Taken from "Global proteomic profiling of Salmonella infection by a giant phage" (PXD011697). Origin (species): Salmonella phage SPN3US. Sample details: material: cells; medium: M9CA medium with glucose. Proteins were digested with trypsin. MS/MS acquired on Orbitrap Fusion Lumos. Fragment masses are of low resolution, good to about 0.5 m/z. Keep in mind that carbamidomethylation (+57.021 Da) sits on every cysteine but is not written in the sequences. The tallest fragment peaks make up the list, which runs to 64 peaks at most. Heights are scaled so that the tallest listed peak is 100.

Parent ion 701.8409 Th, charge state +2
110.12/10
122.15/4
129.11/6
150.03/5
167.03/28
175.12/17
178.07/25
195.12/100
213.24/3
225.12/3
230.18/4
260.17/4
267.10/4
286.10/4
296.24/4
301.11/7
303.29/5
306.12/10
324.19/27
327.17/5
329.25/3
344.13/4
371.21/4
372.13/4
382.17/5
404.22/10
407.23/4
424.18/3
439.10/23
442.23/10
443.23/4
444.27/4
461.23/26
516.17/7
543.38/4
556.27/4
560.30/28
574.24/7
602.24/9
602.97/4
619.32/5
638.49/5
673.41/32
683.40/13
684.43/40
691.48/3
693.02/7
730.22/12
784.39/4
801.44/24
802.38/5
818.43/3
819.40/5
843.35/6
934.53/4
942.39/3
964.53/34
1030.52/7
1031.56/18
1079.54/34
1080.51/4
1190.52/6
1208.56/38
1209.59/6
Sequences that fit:
1) GHEDYQIVGTQR (firm)
Modifications: none
Mass error: +2.5 ppm
Precursor neutral mass: 1401.667 Da
Stretches of unproven order: G1-H2
Peak annotations:
Imm-H 110.12
a2 167.03
y1 175.12
b2-17 178.07
b2 195.12
y2-17 286.10
a3 296.24
y2 303.29
b3-18 306.12
b3 324.19
y3 404.22
b4 439.10
y4-17 444.27
y4 461.23
y5-17 543.38
y5 560.30
a5 574.24
b5 602.24
y6 673.41
p-18^2+ 693.02
b6 730.22
y7-17 784.39
y7 801.44
y7 isotope 802.38
b7 843.35
b8 942.39
y8 964.53
y9 1079.54
y9 isotope 1080.51
y10-18 1190.52
y10 1208.56
y10 isotope 1209.59